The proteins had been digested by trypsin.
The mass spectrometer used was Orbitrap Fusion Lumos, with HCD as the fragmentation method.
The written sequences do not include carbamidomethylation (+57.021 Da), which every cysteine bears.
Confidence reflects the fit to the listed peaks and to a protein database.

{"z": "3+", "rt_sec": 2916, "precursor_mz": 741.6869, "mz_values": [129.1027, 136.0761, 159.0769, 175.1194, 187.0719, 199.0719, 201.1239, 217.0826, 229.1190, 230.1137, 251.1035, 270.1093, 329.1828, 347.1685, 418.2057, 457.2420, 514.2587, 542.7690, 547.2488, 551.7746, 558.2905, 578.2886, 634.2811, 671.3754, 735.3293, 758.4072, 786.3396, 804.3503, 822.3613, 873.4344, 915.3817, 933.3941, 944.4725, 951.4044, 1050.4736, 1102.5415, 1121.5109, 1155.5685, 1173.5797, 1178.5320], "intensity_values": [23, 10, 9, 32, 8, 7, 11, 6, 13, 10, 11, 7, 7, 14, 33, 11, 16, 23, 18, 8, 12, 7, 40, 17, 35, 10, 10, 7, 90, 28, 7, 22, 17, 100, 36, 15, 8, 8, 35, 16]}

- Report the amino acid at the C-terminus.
  That is arginine (R).

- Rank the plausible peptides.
  KAEGATLSN[Deamidated]ATGAVESTSQ[Deamidated]AGDR - 99%

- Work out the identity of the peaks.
  175.1194	y1 +R
347.1685	y3 +GD
418.2057	y4 +A
547.2488	y5 +Q[Deamidated]
634.2811	y6 +S
735.3293	y7 +T
822.3613	y8 +S
951.4044	y9 +E
1050.4736	y10 +V
1121.5109	y11 +A
1178.5320	y12 +G
329.1828	b3 +KAE
457.2420	b5 +GA
558.2905	b6 +T
671.3754	b7 +L
758.4072	b8 +S
873.4344	b9 +N[Deamidated]
944.4725	b10 +A
1102.5415	b12 +TG
551.7746	b12 2+
1173.5797	b13 +A
804.3503	y8-H2O
933.3941	y9-H2O
514.2587	b11-H2O 2+
542.7690	b12-H2O 2+
1155.5685	b13-H2O
578.2886	b13-H2O 2+
159.0769	TG internal
187.0719	EG internal
199.0719	ES-H2O internal
201.1239	LS internal
217.0826	ES internal
229.1190	VE internal
230.1137	GAT internal

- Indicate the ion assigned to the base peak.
  For m/z 951.4044, the assignment is y9: the last 9 residues (ESTSQAGDR), charge 1+.